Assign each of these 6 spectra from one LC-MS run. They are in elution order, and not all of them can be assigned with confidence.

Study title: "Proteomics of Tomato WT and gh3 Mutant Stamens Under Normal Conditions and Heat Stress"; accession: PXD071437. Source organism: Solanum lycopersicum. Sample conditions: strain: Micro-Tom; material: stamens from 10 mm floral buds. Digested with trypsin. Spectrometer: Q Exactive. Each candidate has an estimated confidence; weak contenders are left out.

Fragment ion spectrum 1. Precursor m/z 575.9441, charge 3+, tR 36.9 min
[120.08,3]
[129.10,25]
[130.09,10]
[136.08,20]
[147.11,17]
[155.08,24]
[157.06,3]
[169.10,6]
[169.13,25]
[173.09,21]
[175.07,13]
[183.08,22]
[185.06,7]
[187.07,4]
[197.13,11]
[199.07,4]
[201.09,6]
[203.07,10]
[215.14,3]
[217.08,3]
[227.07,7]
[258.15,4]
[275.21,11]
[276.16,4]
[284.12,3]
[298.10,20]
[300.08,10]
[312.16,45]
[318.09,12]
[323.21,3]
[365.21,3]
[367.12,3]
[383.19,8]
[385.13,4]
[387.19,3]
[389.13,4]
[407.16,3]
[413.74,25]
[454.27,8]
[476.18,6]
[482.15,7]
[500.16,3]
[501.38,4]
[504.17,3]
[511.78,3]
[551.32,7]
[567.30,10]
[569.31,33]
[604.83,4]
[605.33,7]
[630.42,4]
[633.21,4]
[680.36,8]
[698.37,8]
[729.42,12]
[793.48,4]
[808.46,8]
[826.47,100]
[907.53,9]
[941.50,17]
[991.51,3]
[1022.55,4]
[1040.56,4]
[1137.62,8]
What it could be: none found

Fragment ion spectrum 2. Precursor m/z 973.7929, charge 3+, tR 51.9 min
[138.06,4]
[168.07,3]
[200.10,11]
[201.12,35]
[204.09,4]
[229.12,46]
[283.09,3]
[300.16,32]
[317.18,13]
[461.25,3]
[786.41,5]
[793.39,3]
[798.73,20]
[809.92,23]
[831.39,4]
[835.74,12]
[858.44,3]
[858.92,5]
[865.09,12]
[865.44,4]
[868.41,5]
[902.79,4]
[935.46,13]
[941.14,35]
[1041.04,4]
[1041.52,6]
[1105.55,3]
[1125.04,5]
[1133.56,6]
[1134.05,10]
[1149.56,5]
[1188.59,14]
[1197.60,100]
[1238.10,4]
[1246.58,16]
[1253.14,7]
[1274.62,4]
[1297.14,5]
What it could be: not identified

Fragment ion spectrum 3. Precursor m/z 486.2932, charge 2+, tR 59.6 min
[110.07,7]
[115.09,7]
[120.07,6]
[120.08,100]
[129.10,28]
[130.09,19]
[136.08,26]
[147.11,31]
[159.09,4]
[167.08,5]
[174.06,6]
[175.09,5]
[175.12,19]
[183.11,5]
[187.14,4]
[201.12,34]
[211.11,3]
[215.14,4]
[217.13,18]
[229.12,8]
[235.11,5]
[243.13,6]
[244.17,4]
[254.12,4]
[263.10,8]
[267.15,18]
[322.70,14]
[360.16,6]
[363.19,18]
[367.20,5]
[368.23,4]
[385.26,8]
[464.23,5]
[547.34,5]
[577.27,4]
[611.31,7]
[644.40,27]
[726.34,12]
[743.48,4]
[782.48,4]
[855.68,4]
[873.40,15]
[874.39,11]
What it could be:
1) EVVPSSLLK (80%)
Fragment ions: 129.10 y1-18, 130.09 y1-17, 147.11 y1, 201.12 a2, 211.11 b2-18, 229.12 b2, 322.70 y6^2, 547.34 y5, 644.40 y6, 743.48 y7

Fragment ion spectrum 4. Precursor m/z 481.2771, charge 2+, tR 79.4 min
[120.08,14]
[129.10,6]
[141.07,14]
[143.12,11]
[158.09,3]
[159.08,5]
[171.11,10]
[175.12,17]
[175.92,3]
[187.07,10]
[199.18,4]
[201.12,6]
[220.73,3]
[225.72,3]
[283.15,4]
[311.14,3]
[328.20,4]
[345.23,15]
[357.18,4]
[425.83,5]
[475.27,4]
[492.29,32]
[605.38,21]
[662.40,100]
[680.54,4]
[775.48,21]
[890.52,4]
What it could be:
1) LNELFAVR (80%)
Fragment ions: 120.08 immonium F, 158.09 y1-17, 175.12 y1, 328.20 y3-17, 345.23 y3, 357.18 b3, 475.27 y4-17, 492.29 y4, 605.38 y5

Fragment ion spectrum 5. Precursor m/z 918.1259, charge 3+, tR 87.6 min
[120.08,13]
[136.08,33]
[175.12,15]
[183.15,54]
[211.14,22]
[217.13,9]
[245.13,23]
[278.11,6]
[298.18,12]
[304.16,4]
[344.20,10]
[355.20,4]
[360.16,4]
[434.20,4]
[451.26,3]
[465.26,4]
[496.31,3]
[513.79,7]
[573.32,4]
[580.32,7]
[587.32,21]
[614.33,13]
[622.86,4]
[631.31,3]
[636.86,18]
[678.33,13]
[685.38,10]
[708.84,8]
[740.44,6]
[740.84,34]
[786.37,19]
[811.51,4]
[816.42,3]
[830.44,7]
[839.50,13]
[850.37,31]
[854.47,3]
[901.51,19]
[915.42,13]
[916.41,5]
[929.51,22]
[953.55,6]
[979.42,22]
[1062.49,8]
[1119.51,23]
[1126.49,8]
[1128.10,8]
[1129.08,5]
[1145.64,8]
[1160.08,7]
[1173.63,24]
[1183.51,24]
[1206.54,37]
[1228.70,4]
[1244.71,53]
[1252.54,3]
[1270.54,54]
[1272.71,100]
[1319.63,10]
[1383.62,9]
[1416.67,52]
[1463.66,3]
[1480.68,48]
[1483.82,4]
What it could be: no confident match

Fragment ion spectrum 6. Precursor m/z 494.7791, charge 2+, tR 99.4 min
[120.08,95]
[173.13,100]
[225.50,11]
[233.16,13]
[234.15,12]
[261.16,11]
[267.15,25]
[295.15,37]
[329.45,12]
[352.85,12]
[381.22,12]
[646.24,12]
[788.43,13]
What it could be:
1) SLFFLFSK (70%)
Fragment ions: 120.08 immonium F, 173.13 a2, 233.16 int(LF-28), 234.15 y2, 261.16 int(LF), 267.15 int(FF-28), 295.15 int(FF), 381.22 y3, 788.43 y6